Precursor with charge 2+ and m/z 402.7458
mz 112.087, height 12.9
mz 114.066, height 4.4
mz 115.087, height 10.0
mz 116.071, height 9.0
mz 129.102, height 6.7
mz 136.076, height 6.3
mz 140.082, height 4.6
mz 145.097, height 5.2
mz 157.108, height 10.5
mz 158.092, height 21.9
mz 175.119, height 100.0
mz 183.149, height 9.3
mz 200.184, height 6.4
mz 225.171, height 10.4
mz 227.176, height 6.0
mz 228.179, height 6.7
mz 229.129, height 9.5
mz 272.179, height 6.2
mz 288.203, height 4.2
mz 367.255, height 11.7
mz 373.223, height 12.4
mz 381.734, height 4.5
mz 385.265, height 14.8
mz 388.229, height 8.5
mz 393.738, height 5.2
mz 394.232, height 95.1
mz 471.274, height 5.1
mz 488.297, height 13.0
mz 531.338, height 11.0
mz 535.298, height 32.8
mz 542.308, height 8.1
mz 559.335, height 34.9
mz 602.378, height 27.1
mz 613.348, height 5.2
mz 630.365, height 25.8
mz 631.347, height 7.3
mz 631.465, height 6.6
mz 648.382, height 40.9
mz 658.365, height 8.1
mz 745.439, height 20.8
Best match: RLFAAAR (confident, 99%)
Modifications: none
Theoretical neutral mass: 803.4766 Da
Precursor mass error: +0.5 ppm
Share of listed intensity explained: 64%
Cleavages seen: 6 of 6
Source protein: Transcription termination factor Rho (rho, B2UQ10)
Precursor neutral mass: 803.477 Da
Order not fixed by the main ion series: none
What each peak is: 175.119 -> y(1) | 388.229 -> y(4) | 535.298 -> y(5) | 648.382 -> y(6) | 488.297 -> b(4) | 559.335 -> b(5) | 157.108 -> y(1)-H2O | 158.092 -> y(1)-NH3 | 229.129 -> y(2)-NH3 | 471.274 -> b(4)-NH3 | 542.308 -> b(5)-NH3 | 613.348 -> b(6)-NH3 | 531.338 -> a(5) | 393.738 -> precursor-H2O++ | 394.232 -> precursor-NH3++ | 112.087 -> immonium R-NH3

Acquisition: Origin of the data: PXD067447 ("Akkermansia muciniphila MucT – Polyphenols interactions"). Organism: Akkermansia muciniphila ATCC BAA-835. Sample conditions: strain: MucT (ATCC BAA-835); material: cells; medium: basal medium; treatment: vehicle control; time: 21 h. The protease here was trypsin. The peptide ions were fragmented by HCD; the mass spectrometer was Orbitrap Exploris 480.